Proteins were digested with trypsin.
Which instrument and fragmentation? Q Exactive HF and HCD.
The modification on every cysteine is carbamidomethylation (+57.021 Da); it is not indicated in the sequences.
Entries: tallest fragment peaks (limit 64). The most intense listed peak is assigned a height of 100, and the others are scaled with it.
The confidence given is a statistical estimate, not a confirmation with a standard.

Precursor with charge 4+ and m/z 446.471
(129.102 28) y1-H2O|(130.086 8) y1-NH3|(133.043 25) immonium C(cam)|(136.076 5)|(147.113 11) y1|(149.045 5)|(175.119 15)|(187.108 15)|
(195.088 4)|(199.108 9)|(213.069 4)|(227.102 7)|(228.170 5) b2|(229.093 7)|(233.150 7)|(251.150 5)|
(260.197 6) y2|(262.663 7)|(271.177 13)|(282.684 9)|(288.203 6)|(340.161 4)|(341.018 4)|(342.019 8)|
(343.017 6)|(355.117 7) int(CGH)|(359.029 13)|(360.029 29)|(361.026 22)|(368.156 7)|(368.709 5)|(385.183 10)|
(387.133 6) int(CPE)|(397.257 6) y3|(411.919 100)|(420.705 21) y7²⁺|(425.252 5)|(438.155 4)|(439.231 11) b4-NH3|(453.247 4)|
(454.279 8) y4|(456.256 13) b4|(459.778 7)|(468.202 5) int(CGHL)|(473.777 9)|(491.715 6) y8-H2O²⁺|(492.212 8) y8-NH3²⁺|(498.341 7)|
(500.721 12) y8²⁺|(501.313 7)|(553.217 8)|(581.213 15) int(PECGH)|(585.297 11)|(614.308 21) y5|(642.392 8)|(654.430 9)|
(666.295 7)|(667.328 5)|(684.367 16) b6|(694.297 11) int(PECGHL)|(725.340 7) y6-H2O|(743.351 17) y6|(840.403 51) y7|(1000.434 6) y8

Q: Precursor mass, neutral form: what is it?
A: 1781.855 Da. Working: subtract the proton mass 1.00728 from the m/z, then multiply by 4.

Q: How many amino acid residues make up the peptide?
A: The peptide has 15 residues.

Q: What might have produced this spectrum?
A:
#1 VKNNIDVCPECGHLK 99%

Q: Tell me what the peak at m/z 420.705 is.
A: Assignment for m/z 420.705: y7²⁺, i.e. the last 7 residues (PECGHLK), charge 2+.